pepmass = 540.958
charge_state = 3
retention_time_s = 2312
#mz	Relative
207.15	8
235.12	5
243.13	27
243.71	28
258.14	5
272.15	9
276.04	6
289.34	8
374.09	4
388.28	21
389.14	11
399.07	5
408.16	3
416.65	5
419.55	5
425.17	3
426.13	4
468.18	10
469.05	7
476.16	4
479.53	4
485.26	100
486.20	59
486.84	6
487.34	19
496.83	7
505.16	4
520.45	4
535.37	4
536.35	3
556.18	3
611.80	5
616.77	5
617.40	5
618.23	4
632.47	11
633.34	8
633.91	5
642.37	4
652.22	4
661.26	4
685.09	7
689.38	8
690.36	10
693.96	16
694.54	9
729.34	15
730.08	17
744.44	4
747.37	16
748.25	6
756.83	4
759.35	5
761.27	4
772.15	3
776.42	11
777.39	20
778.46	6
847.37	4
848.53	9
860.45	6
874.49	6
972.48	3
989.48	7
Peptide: YAIRENIEKDIEK, high
Modified residues: none
Explained intensity: 16%
Backbone bonds with an ion: 6 of 12
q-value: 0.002
Observed mass: 1619.852 Da
Order not fixed by the main ion series: Y1-A2, I3-N6, K9-D10, E12-K13
Fragment annotation:
a2 207.15
b2 235.12
y2-H2O 258.14
y2 276.04
b10(2+) 616.77
y5 632.47
y11(2+) 693.96
b6 747.37
b6+i 748.25
y6 761.27
b7 860.45
y7 874.49
b8 989.48

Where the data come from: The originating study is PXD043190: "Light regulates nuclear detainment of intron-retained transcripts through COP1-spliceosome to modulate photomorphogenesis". The sample originates from Arabidopsis thaliana. Immunoprecipitation of tagged DCS proteins, on-bead Lys-C/trypsin digestion, StageTip cleanup; Easy-nLC 1200 with a 35 cm C18 column, 75 min gradient; Orbitrap Eclipse DDA with HCD fragmentation and ion-trap MS2. Experimental condition: genotype: DCS5 overexpression (YFP tag); treatment: immunoprecipitation bait DCS5 (YFP tag). For digestion, trypsin was used. Fragmentation mode: HCD. Fragment m/z values are accurate only to about 0.5.